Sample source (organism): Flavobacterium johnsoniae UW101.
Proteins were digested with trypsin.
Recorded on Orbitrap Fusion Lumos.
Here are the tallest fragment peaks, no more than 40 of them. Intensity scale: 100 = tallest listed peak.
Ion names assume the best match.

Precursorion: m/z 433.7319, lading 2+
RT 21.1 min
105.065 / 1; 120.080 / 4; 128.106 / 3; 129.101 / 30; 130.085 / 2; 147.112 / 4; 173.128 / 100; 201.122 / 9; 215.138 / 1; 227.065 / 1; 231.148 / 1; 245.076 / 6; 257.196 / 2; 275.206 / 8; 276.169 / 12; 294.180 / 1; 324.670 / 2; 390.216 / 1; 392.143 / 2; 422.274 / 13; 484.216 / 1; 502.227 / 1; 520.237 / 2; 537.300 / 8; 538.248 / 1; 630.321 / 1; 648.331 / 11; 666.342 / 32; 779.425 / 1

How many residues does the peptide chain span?
Number of residues: 7.

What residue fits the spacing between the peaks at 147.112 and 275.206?
The gap amounts to 128.094; the matching residue is lysine (K) at residue mass 128.095.

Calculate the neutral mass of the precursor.
With 1.00728 as the proton mass, (m/z − 1.00728) × 2 = 865.449 Da.

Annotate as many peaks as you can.
120.080 is F immonium, 129.101 is y1-H2O, 130.085 is y1-NH3, 147.112 is y1, 173.128 is a2, 201.122 is b2, 227.065 is internal-ED-H2O, 245.076 is internal-ED, 257.196 is y2-H2O, 275.206 is y2, 276.169 is internal-FK, 324.670 is y5-H2O(2+), 390.216 is y6(2+), 392.143 is internal-EDF, 422.274 is y3, 520.237 is internal-EDFK, 537.300 is y4, 648.331 is y5-H2O, 666.342 is y5, 779.425 is y6

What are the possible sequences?
* SIEDFKK (confidence 0.99)

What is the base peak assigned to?
m/z 173.128, ion a2, the first 2 residues (SI), charge 1+, minus CO.

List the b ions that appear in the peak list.
b2.

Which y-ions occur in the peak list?
y1, y2, y3, y4, y5 and y6.

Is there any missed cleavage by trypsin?
1, after K6.